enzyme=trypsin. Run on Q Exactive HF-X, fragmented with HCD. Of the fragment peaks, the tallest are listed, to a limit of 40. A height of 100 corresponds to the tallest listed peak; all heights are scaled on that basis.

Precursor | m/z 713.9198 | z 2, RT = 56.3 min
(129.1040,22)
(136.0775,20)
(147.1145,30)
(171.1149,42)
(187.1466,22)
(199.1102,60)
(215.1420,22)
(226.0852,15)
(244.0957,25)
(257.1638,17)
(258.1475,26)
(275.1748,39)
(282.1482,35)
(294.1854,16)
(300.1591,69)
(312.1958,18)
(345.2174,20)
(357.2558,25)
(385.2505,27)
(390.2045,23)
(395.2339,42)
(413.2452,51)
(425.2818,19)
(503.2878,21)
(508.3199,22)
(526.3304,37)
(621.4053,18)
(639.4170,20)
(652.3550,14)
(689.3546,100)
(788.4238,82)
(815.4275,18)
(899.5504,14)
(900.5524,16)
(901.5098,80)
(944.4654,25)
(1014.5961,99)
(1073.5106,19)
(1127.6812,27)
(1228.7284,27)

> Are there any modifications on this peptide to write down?
Nope.

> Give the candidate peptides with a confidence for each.
TPTILLVGELDQK
Match probability: 0.99

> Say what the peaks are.
* 147.1145 = y1
* 275.1748 = y2
* 390.2045 = y3
* 503.2878 = y4
* 689.3546 = y6
* 788.4238 = y7
* 901.5098 = y8
* 1014.5961 = y9
* 1127.6812 = y10
* 1228.7284 = y11
* 199.1102 = b2
* 300.1591 = b3
* 413.2452 = b4
* 526.3304 = b5
* 639.4170 = b6
* 129.1040 = y1-H2O
* 257.1638 = y2-H2O
* 258.1475 = y2-NH3
* 282.1482 = b3-H2O
* 395.2339 = b4-H2O
* 508.3199 = b5-H2O
* 621.4053 = b6-H2O
* 171.1149 = a2
* 385.2505 = a4
* 187.1466 = internal TI-CO
* 215.1420 = internal TI
* 244.0957 = internal DQ
* 294.1854 = internal PTI-H2O
* 312.1958 = internal PTI
* 425.2818 = internal PTIL

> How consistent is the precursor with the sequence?
theoretical_mz=713.9112; error=+12.0 ppm.

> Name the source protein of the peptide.
Putative 2-succinyl-6-hydroxy-2,4-cyclohexadiene-1-carboxylate synthase (menH, A0A9Q3XU69, Leuconostoc gasicomitatum), residues 215 to 227.

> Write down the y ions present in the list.
y1, y2, y3, y4, y6, y7, y8, y9, y10 and y11.